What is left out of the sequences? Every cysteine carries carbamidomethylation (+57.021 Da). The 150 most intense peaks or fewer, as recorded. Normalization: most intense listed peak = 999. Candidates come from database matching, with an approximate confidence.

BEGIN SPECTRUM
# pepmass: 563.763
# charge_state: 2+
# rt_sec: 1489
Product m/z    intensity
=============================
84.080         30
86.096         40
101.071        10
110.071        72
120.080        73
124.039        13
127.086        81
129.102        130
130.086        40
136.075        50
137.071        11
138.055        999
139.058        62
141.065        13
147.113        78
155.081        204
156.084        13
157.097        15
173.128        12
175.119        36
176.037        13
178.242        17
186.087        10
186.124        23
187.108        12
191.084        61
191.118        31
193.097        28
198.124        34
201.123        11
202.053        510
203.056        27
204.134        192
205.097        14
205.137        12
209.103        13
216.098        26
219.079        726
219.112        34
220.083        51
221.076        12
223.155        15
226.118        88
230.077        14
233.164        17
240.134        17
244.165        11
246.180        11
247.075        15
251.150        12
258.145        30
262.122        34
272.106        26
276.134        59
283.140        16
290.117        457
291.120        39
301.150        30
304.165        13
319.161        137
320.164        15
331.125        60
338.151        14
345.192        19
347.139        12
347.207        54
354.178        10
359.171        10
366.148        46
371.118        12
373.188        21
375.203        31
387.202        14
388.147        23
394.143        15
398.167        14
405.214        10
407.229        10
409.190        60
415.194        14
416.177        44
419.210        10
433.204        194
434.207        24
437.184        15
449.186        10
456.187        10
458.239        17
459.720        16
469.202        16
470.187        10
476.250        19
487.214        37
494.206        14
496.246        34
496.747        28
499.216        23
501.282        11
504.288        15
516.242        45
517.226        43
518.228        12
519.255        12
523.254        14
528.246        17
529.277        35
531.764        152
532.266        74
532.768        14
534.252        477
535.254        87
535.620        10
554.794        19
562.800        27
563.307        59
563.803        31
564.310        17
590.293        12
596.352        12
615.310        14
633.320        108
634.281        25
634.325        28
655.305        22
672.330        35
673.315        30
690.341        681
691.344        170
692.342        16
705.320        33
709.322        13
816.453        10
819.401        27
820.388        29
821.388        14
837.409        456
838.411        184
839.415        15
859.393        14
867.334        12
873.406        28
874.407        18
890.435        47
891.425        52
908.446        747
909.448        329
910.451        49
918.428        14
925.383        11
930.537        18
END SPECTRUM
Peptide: AM[+15.9949]AFGVTNDGK (confidence 0.99)
Calculated mass: 1125.5125 Da
Matched intensity: 72%
Backbone bonds with an ion: 10 of 10
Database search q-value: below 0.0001
Order not fixed by the main ion series: none
Interpreted peaks: 147.113 is y1, 204.134 is y2, 319.161 is y3, 433.204 is y4, 534.252 is y5, 633.320 is y6, 690.341 is y7, 837.409 is y8, 419.210 is y8^2, 908.446 is y9, 528.246 is y10^2, 219.079 is b2, 290.117 is b3, 437.184 is b4, 494.206 is b5, 129.102 is y1-18, 130.086 is y1-17, 186.124 is y2-18, 187.108 is y2-17, 301.150 is y3-18, 415.194 is y4-18, 416.177 is y4-17, 516.242 is y5-18, 517.226 is y5-17, 615.310 is y6-18, 672.330 is y7-18, 673.315 is y7-17, 819.401 is y8-18, 820.388 is y8-17, 890.435 is y9-18, 891.425 is y9-17, 496.246 is y10-64^2, 155.081 is b2-64, 226.118 is b3-64, 272.106 is b3-18, 373.188 is b4-64, 529.277 is b6-64, 859.393 is b9-64, 191.084 is a2, 262.122 is a3, 409.190 is a4, 531.764 is parent-64^2, 157.097 is int GV, 173.128 is int VT-28, 191.118 is int AF-28, 201.123 is int VT, 205.097 is int FG, 216.098 is int TN, 219.112 is int AF, 230.077 is int ND, 240.134 is int GVT-18, 258.145 is int GVT, 276.134 is int AFG, 304.165 is int FGV, 331.125 is int TND, 366.148 is int M[+15.9949]AF, 375.203 is int AFGV, 388.147 is int TNDG, 405.214 is int FGVT, 84.080 is K-17 immonium, 120.080 is F immonium, 156.084 is b2-64 M+1, 205.137 is y2 M+1, 220.083 is b2 M+1, 291.120 is b3 M+1, 320.164 is y3 M+1, 434.207 is y4 M+1, 496.747 is y10-64^2 M+1, 518.228 is y5-17 M+1, 532.266 is parent-64^2 M+1, 532.768 is parent-64^2 M+2, 535.254 is y5 M+1, 634.325 is y6 M+1, 691.344 is y7 M+1, 692.342 is y7 M+2, 821.388 is y8-17 M+1, 838.411 is y8 M+1, 839.415 is y8 M+2, 909.448 is y9 M+1, 910.451 is y9 M+2

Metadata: This sample is of Prevotella intermedia ATCC 25611 = DSM 20706 origin. Experimental condition: strain: ATCC 25611; medium: brain-heart infusion and tryptic soy broth with hemin, vitamin K and cysteine; time: 24 h growth. The digestion used trypsin. Instrument for these spectra: Orbitrap Fusion Lumos.